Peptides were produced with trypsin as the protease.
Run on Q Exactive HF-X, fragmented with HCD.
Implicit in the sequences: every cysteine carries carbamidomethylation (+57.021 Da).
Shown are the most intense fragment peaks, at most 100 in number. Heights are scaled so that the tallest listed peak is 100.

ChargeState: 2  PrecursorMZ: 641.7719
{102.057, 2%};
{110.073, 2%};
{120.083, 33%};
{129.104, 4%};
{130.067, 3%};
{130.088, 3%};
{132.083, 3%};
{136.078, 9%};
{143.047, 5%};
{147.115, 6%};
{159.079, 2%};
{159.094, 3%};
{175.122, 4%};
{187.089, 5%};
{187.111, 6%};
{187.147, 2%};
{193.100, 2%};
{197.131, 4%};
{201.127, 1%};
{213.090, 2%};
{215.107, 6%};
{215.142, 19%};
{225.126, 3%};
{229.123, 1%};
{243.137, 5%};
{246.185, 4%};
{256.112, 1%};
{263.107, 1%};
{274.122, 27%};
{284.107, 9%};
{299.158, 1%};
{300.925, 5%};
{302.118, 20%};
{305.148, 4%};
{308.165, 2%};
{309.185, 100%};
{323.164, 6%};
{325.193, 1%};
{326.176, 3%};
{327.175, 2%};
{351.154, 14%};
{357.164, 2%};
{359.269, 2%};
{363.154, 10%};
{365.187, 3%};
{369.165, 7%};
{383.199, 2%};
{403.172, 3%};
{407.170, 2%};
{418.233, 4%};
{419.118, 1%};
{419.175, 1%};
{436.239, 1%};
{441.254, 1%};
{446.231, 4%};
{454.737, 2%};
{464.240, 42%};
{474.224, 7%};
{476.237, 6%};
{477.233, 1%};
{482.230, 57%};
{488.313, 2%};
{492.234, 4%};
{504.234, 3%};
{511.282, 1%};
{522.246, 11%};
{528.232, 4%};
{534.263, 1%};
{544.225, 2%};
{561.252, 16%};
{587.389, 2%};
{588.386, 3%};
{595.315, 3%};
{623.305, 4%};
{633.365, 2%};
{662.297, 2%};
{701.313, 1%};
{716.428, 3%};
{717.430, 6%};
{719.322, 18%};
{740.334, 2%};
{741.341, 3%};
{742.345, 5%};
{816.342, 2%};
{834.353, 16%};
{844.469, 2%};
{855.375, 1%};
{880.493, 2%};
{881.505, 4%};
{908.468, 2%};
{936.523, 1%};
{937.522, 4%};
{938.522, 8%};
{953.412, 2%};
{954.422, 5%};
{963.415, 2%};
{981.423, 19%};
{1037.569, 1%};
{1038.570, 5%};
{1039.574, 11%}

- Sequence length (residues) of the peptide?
  10 residues long.

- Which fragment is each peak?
  102.057 -> E immonium, 120.083 -> F immonium, 159.094 -> W immonium, 175.122 -> y1, 274.122 -> a2, 284.107 -> b2-H2O, 302.118 -> b2, 544.225 -> y4-NH3, 561.252 -> y4, 662.297 -> y5, 701.313 -> y6-H2O, 719.322 -> y6, 816.342 -> y7-H2O, 834.353 -> y7, 963.415 -> y8-H2O, 981.423 -> y8

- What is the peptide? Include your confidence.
  DWFDGTPCER, probability 99%

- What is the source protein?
  tRNA uridine(34) hydroxylase (trhO, A0A2R8A1M9, Carnobacterium divergens), residues 247 to 256; number of other genes with the same peptide: 1.

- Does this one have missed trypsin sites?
  Zero.

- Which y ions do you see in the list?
  y1, y4, y5, y6, y7 and y8.

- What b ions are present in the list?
  b2.